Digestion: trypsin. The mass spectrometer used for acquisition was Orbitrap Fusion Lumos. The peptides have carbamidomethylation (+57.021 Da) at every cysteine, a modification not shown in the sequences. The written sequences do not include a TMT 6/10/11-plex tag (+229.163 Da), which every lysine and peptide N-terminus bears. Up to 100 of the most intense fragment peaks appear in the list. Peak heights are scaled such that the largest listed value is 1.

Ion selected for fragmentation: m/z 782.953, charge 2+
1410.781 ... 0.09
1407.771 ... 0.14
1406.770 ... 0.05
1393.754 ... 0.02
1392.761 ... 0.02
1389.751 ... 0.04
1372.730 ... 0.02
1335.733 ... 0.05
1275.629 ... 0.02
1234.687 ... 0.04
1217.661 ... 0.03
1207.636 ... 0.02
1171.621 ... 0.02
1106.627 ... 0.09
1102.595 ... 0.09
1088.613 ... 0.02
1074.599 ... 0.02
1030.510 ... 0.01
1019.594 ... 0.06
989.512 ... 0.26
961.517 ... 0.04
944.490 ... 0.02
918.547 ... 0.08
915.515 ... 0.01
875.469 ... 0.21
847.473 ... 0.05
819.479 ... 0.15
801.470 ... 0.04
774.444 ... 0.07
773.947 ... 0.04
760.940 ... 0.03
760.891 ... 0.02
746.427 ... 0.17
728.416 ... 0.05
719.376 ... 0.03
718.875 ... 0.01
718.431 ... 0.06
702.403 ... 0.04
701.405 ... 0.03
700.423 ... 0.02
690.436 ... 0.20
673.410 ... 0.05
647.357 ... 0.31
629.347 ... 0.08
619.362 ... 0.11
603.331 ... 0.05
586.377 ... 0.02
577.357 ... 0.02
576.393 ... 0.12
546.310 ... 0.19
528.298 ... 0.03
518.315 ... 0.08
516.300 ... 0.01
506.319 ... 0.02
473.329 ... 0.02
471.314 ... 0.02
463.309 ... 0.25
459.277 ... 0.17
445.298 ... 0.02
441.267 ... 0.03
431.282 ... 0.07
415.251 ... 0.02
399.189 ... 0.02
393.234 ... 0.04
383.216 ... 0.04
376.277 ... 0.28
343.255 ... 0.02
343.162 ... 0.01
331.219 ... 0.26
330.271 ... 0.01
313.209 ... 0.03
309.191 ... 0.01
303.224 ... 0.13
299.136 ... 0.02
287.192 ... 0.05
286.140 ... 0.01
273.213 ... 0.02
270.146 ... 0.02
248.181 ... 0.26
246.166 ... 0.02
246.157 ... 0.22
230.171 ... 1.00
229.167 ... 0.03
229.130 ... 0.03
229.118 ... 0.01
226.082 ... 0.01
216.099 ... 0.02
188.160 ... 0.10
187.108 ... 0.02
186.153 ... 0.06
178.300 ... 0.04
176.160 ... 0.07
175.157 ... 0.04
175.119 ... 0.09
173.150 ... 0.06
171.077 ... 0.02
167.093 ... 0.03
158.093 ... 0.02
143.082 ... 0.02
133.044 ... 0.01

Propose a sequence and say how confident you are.
1) TQSTVENLSK [99%]

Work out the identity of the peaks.
230.171 -> whole tag, 647.357 -> b4, 376.277 -> y1, 989.512 -> b7, 331.219 -> b1, 463.309 -> y2, 875.469 -> b6, 690.436 -> y4, 546.310 -> b3, 459.277 -> b2, 746.427 -> b5, 819.479 -> y5, 303.224 -> a1, 576.393 -> y3, 619.362 -> a4, 1102.595 -> b8, 1106.627 -> y8, 518.315 -> a3, 918.547 -> y6, 629.347 -> b4-18, 774.444 -> parent-17^2+, 431.282 -> a2, 718.431 -> a5, 1019.594 -> y7, 673.410 -> y4-17, 728.416 -> b5-18, 847.473 -> a6, 773.947 -> parent-18^2+, 801.470 -> y5-18, 1234.687 -> y9, 961.517 -> a7, 441.267 -> b2-18, 528.298 -> b3-18, 1217.661 -> y9-17, 1171.621 -> b9-18, 1088.613 -> y8-18, 445.298 -> y2-18, 1074.599 -> a8, 216.099 -> internal QS, 229.118 -> internal VE, 343.162 -> internal VEN

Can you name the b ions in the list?
b1, b2, b3, b4, b5, b6, b7 and b8.